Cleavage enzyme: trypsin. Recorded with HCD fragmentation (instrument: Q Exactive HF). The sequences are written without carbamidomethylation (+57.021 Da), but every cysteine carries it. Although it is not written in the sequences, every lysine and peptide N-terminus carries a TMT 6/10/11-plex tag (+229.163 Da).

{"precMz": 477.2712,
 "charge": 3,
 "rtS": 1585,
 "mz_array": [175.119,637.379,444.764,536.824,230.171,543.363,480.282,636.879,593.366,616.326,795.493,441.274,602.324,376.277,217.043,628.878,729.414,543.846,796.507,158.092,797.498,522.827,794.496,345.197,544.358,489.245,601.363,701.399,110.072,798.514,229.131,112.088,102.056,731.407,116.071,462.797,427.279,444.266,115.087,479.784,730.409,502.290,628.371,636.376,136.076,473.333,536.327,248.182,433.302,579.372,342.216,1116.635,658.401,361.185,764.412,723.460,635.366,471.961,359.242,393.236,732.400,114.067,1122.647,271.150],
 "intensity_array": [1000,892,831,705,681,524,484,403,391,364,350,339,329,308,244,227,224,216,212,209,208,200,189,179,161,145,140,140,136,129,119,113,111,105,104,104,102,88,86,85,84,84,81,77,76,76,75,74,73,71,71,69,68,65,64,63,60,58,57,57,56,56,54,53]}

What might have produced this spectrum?
ANSNLVLQADR (prob. 0.99)

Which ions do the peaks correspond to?
imm(R-NH3) = 112.088, y1-NH3 = 158.092, y1 = 175.119, intact tag = 230.171, y3 = 361.185, y4 = 489.245, b3 = 502.290, y5 = 602.324, b4 = 616.326, y6 = 701.399, b5 = 729.414, b9-H2O = 1122.647

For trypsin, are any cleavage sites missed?
No, none.